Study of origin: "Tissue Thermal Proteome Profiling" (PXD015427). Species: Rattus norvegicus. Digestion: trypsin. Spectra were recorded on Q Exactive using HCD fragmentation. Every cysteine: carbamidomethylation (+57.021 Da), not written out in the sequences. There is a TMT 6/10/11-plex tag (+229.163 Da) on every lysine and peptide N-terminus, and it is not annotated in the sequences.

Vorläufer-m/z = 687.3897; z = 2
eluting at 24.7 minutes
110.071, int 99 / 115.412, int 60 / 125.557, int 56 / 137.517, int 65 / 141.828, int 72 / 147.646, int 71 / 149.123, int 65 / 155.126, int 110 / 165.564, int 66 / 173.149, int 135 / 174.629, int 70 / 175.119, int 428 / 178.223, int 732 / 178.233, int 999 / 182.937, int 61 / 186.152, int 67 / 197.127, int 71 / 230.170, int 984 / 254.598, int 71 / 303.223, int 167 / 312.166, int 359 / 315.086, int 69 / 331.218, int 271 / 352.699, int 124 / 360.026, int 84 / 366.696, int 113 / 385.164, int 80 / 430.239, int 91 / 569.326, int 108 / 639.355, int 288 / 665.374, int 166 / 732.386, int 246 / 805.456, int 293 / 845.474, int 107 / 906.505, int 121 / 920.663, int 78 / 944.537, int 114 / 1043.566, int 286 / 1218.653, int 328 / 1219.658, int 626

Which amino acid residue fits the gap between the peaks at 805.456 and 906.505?
Spacing 101.049 -> threonine (T), residue mass 101.048.

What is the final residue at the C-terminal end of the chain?
R = arginine.

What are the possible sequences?
THTYIVTPGR
Posterior probability: 0.99

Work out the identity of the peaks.
230.170: whole tag
175.119: y1
312.166: y3-NH3
805.456: y7
1043.566: y9
331.218: b1
732.386: b4
303.223: a1
906.505: y8
944.537: b6
569.326: b3
845.474: b5
110.071: imm H
430.239: y4

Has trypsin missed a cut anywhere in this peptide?
Missed sites: 0.